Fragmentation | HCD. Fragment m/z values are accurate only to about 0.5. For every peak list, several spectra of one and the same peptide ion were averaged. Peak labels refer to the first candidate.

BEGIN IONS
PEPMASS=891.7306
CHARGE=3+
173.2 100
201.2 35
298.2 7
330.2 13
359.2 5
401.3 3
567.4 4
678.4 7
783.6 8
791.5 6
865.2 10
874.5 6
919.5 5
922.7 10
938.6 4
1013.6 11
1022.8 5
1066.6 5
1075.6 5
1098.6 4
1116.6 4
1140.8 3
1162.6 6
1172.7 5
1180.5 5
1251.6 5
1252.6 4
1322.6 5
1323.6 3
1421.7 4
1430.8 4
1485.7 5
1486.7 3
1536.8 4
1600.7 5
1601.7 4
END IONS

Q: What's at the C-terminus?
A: K, lysine.

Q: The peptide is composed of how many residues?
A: 24 residues.

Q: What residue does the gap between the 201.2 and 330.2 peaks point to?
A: The peaks are 129.0 apart, matching glutamate (E) with residue mass 129.0.

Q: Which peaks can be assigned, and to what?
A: y3+ +DPK (359.2), y6+ +GFD (678.4), y7+ +L (791.5), y8+ +M[Oxidation] (938.6), y9+ +H (1075.6), y14++ (783.6), y15++ +Y (865.2), y16++ +D (922.7), y18++ +SL (1022.8), y21++ +ADN (1172.7), b2+ +SI (201.2), b3+ +E (330.2), b4+ +A (401.3), y18-H2O++ (1013.6), a2+ (173.2)

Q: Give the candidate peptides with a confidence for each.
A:
#1 SIEADNSLDYAANFSHM[Oxidation]LGFDDPK: confident, 99%